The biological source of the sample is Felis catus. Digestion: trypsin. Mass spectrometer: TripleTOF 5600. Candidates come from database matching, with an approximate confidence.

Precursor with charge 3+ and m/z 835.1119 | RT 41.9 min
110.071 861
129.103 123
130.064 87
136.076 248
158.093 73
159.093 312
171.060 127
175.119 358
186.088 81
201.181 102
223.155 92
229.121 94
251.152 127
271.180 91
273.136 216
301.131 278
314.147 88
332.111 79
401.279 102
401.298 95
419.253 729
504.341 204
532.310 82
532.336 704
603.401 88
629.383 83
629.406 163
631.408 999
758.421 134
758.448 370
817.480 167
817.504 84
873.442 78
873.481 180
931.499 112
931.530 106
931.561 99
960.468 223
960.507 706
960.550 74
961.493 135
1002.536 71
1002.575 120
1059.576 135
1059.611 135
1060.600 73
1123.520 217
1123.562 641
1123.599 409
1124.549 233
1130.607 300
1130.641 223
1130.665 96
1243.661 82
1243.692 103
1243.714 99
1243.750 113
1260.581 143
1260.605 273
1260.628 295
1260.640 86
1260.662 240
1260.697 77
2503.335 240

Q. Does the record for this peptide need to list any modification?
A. Yes. What should be reported: an iTRAQ 8-plex tag on the N-terminus.

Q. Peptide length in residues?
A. 19 amino acid residues.

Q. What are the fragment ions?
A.
- 175.119: y1+ +R
- 629.406: y5+
- 758.448: y6+ +E
- 873.481: y7+ +D
- 960.507: y8+ +S
- 1123.562: y9+ +Y
- 1260.628: y10+ +H
- 419.253: b1+ +(itraq8)-N
- 532.336: b2+ +L
- 631.408: b3+ +V
- 817.480: b4+ +W
- 931.530: b5+ +N
- 1002.575: b6+ +A
- 1059.576: b7+ +G
- 1130.641: b8+ +A
- 1243.714: b9+ +L
- 873.442: b13++
- 158.093: y1-NH3+
- 271.180: y2-NH3+
- 504.341: a2+
- 603.401: a3+
- 2503.335: precursor+
- 186.088: int. NA
- 223.155: int. LH-CO
- 251.152: int. LH
- 273.136: int. WN-CO
- 301.131: int. WN
- 314.147: int. NAGA
- 332.111: int. SDE
- 110.071: imm. H
- 136.076: imm. Y
- 159.093: imm. W

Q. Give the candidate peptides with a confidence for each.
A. (itraq8)-NLVWNAGALHYSDEVEIIR (confidence 99%)

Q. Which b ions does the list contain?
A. b1, b2, b3, b4, b5, b6, b7, b8, b9 and b13.

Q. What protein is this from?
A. VWFA domain-containing protein (COL6A1, A0ABI8AFY4), residues 83 to 101.

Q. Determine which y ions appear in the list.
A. y1, y5, y6, y7, y8, y9 and y10.